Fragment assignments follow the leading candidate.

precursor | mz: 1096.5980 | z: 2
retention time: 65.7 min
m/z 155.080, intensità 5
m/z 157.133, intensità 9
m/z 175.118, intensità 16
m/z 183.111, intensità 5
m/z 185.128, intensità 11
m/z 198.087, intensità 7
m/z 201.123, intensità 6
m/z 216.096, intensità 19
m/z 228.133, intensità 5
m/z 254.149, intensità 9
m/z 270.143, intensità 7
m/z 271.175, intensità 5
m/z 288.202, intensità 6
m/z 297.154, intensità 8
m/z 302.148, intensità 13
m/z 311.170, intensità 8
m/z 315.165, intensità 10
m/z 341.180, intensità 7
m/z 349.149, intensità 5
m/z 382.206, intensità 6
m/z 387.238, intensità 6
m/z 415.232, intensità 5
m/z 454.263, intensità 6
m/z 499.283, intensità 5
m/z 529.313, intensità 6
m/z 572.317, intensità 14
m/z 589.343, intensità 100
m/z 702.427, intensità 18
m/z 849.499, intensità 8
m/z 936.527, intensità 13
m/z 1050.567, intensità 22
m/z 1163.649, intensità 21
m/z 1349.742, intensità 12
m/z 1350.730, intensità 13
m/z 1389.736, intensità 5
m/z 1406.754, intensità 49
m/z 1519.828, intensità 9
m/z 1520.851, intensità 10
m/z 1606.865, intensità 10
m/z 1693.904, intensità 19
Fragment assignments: 175.118 y1 +R, 288.202 y2 +L, 589.343 y5 +PGF, 702.427 y6 +L, 849.499 y7 +F, 936.527 y8 +S, 1050.567 y9 +N, 1163.649 y10 +L, 1349.742 y11 +W, 1406.754 y12 +G, 1519.828 y13 +L, 1606.865 y14 +S, 1693.904 y15 +S, 185.128 b2 +AL, 499.283 b5 +SQV, 271.175 y2-NH3, 572.317 y5-NH3, 1389.736 y12-NH3, 254.149 b3-H2O, 382.206 b4-H2O, 157.133 a2, 155.080 PG internal, 183.111 LS-H2O internal, 198.087 SQ-H2O internal, 201.123 LS internal, 216.096 SQ internal, 228.133 QV internal, 297.154 SQV-H2O internal, 302.148 PGF internal, 315.165 SQV internal, 349.149 NSF internal, 415.232 FLPG internal
Suggested sequence: ALSQVSSLGWLNSFLPGFLR (confident)
Modifications: none
Monoisotopic mass: 2191.1790 Da
Error: +1.1 ppm
Share of listed intensity explained: 88%
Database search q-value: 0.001
Peptide ends: one end was not made by the enzyme
Order not shown by the fragments: A1-L2, S3-V5, P16-F18

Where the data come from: Runs compare knockout and wild-type samples across two acquisition batches. The later batch pairs liver and lung samples from individual knockout and wild-type animals; the earlier batch splits samples into H and L groups. Protein cleavage by trypsin. Which fragmentation method? HCD.